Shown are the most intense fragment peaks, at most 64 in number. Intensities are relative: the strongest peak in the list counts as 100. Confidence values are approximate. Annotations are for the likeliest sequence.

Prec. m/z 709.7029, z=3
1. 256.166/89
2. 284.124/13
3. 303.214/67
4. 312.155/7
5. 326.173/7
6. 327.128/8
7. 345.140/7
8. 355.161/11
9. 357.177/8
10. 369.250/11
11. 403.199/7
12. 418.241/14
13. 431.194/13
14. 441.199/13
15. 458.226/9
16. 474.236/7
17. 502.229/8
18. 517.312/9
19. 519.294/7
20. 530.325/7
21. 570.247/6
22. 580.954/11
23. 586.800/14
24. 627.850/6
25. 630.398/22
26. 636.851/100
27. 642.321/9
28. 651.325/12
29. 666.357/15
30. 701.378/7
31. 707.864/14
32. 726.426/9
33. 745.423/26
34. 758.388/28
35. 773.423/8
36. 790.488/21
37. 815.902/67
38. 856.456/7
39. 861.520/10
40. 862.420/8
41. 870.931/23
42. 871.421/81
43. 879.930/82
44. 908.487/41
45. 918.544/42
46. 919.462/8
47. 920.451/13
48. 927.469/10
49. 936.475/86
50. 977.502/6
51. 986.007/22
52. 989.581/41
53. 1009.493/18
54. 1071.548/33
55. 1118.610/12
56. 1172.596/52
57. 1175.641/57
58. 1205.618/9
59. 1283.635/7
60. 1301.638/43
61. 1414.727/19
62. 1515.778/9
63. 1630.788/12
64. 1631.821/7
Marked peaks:
mz,ion
303.214,y2
418.241,y3
517.312,y4
630.398,y5
745.423,y6
908.487,y7
1071.548,y8
1172.596,y9
586.800,y9(2+)
1301.638,y10
651.325,y10(2+)
1414.727,y11
707.864,y11(2+)
1515.778,y12
758.388,y12(2+)
1630.788,y13
815.902,y13(2+)
879.930,y14(2+)
936.475,y15(2+)
986.007,y16(2+)
256.166,b3
369.250,b4
1283.635,y10-H2O
642.321,y10-H2O(2+)
870.931,y14-H2O(2+)
871.421,y14-NH3(2+)
927.469,y15-H2O(2+)
977.502,y16-NH3(2+)
327.128,QDT-H2O internal
345.140,QDT internal
357.177,LQD internal
458.226,LQDT internal
Best hit: GVVLQDTLETYYDLVDKR - almost certain, 99%
Mods: none
Formula: C95H151N23O32
Calculated monoisotopic mass: 2126.0895 Da
Mass error: -1.3 ppm
Matched intensity: 65%
Bonds covered: 15 of 17
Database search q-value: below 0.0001
Source protein: 4-hydroxyphenylpyruvate dioxygenase (hppD, Q1D8M0)
Location: 260-277
Residues whose order the peaks leave open: G1-V2, K17-R18

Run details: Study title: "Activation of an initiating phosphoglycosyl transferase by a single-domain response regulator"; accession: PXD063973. Sample origin: Myxococcus xanthus DK 1622. Sample conditions: strain: DK1622 background; material: cells. Peptides were generated by digestion with trypsin. Run on Orbitrap Exploris 480, fragmented with HCD.